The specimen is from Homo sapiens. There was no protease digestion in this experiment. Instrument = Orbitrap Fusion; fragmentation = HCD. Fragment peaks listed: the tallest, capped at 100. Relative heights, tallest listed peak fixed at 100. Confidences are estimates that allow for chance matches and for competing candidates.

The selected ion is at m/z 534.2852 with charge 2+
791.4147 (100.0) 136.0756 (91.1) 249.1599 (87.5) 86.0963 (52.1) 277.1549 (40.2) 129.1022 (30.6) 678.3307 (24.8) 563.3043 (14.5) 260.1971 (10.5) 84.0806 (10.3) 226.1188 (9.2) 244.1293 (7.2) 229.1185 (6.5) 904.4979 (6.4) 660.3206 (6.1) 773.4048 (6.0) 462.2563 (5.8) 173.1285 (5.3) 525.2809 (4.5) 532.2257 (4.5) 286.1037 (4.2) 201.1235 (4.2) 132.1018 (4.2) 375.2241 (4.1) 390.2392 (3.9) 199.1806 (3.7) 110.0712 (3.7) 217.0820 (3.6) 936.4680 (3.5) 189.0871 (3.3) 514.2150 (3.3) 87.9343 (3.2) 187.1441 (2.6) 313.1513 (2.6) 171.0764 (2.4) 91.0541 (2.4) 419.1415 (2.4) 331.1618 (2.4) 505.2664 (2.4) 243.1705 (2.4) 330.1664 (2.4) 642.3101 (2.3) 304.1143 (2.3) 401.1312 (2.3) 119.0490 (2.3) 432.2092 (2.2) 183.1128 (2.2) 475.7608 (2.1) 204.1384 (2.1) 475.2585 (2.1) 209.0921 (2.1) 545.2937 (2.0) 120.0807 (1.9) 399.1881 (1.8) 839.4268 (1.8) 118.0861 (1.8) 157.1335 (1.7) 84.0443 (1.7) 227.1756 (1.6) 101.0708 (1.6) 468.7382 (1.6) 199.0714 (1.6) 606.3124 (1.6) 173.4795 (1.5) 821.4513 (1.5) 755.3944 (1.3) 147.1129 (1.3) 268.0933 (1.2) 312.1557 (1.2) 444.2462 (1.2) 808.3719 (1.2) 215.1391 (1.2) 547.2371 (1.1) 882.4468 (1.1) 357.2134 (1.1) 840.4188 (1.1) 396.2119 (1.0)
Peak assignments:
* 132.1018 = y1
* 260.1971 = y2
* 375.2241 = y3
* 462.2563 = y4
* 563.3043 = y5
* 678.3307 = y6
* 791.4147 = y7
* 396.2119 = y7 2+
* 904.4979 = y8
* 277.1549 = b2
* 390.2392 = b3
* 505.2664 = b4
* 606.3124 = b5
* 808.3719 = b7
* 936.4680 = b8
* 468.7382 = b8 2+
* 243.1705 = y2-NH3
* 357.2134 = y3-H2O
* 444.2462 = y4-H2O
* 545.2937 = y5-H2O
* 660.3206 = y6-H2O
* 773.4048 = y7-H2O
* 249.1599 = a2
* 525.2809 = p-H2O 2+
* 171.0764 = TS-H2O internal
* 189.0871 = TS internal
* 199.0714 = DT-H2O internal
* 199.1806 = IL-CO internal
* 201.1235 = LD-CO internal
* 217.0820 = DT internal
* 227.1756 = IL internal
* 229.1185 = LD internal
* 244.1293 = DK internal
* 286.1037 = DTS-H2O internal
* 304.1143 = DTS internal
* 312.1557 = LDT-H2O internal
* 313.1513 = SDK-H2O internal
* 330.1664 = LDT internal
* 331.1618 = SDK internal
* 419.1415 = DTSD internal
* 432.2092 = TSDK internal
* 84.0806 = imm. K-NH3
* 86.0963 = imm. L/I
* 136.0756 = imm. Y
Putative peptide: YILDTSDKL
Chance of being right: 99%
Also possible: none
Modified residues: none | Formula: C48H78N10O17 | Monoisotopic mass: 1066.5546 Da | Precursor error: +1.1 ppm | Matched intensity: 84% | Backbone bonds with an ion: 8 of 8 | From protein: Protein mono-ADP-ribosyltransferase TIPARP (TIPARP, Q7Z3E1) | Residues: 198-206 | Taxon: Homo sapiens | Order taken from the database: none